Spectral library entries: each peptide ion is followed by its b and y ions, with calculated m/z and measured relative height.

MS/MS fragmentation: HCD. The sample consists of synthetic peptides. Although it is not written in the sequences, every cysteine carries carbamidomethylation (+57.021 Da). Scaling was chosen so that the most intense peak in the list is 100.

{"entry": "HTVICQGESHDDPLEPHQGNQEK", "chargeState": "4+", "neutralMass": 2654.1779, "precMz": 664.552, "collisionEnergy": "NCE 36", "peakList": [[937.45,100,"y8"],[239.11,90,"b2"],[469.23,76,"y8++"],[690.29,72,"b12++"],[703.34,61,"y6"],[420.70,59,"y7++"],[575.28,58,"y5"],[147.11,38,"y1"],[840.40,37,"y7"],[638.82,30,"y11++"],[338.18,26,"b3"],[451.27,24,"b4"],[1276.63,24,"y11"],[738.81,23,"b13++"],[795.35,21,"b14++"],[859.88,20,"b15++"],[925.42,15,"b8"],[632.77,13,"b11++"],[796.38,7,"b7"],[822.37,7,"y14++"],[958.92,7,"y17++"],[306.15,6,"b5++"],[773.34,6,"y20+++"],[1012.45,6,"b9"],[548.59,5,"y14+++"],[753.84,5,"y13++"],[1066.49,5,"y9"],[518.26,4,"y4"],[611.30,4,"b5"]]}

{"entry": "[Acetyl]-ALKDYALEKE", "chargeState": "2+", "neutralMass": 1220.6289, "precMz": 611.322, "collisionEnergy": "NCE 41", "peakList": [[276.16,100,"y2"],[470.26,55,"b4"],[405.20,17,"y3"],[148.06,14,"y1"],[633.32,12,"b5"],[227.14,11,"b2"],[704.36,11,"b6"],[589.32,7,"y5"],[867.41,7,"y7"],[355.23,5,"b3"],[752.38,5,"y6"],[498.26,3,"y8++"],[995.50,3,"y8"],[817.45,2,"b7"]]}

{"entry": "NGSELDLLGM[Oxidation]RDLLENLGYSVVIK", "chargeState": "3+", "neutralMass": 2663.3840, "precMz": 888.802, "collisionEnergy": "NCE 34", "peakList": [[765.45,100,"y7"],[260.20,88,"y2"],[172.07,85,"b2"],[147.11,72,"y1"],[359.27,57,"y3"],[259.10,42,"b3"],[545.37,35,"y5"],[911.99,35,"y16++"],[388.15,33,"b4"],[968.53,31,"y17++"],[992.58,28,"y9"],[1121.62,27,"y10"],[458.33,17,"y4"],[878.53,17,"y8"],[616.26,16,"b6"],[708.43,16,"y6"],[1025.07,16,"y18++"],[1082.59,16,"y19++"],[729.34,15,"b7"],[659.31,11,"b12++"],[1139.13,10,"y20++"],[1234.70,9,"y11"],[836.91,8,"b15++"],[501.23,7,"b5"]]}